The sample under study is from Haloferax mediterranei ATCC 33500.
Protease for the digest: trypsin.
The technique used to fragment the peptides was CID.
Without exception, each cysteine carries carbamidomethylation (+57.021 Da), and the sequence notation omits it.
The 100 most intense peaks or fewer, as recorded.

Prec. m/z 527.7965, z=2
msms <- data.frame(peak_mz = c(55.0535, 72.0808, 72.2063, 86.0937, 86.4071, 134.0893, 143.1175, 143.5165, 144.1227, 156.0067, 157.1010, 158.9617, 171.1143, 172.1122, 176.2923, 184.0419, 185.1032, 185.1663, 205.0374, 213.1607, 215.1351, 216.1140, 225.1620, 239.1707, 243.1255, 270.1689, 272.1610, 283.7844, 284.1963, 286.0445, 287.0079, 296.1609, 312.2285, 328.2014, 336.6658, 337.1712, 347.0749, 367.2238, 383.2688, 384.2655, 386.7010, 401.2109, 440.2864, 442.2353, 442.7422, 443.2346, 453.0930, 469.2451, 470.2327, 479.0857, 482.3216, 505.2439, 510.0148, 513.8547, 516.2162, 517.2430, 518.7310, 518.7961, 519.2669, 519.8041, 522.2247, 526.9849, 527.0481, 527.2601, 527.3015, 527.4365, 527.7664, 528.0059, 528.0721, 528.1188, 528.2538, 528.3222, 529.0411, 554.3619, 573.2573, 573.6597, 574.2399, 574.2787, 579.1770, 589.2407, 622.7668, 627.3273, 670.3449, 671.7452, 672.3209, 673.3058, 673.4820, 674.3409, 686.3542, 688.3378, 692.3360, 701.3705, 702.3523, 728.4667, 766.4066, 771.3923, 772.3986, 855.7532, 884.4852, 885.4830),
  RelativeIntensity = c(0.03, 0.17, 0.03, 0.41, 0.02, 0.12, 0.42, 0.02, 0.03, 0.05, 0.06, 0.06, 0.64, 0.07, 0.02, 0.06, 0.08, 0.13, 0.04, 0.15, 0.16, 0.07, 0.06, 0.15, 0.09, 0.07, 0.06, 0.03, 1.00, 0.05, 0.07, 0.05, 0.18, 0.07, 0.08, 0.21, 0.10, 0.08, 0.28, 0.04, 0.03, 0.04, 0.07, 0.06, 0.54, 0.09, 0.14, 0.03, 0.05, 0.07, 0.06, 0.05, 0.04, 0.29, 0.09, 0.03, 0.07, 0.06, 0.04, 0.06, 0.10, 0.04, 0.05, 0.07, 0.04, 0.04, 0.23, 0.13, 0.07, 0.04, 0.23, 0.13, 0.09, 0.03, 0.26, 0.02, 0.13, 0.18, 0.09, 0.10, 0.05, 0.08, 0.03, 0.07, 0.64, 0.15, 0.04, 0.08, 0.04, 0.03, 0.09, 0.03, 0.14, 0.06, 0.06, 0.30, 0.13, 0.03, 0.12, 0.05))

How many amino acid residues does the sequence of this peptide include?
It has 10 residues.

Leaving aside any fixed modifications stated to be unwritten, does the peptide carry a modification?
Negative.

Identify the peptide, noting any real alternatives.
AVLVVGDEPR - probable

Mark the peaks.
72.08 is Imm-V, 86.09 is Imm-L/I, 143.12 is a2, 144.12 is a2 M+1, 171.11 is b2, 284.20 is b3, 312.23 is int VLV, 336.67 is y6^2+, 383.27 is b4, 401.21 is y3, 442.74 is y8^2+, 482.32 is b5, 518.80 is parent-H2O^2+, 573.26 is y5, 672.32 is y6, 771.39 is y7, 772.40 is y7 M+1, 884.49 is y8, 885.48 is y8 M+1

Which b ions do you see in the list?
b2, b3, b4 and b5.

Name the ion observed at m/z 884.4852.
The peak at m/z 884.4852 is y8: the last 8 residues (LVVGDEPR), charge 1+.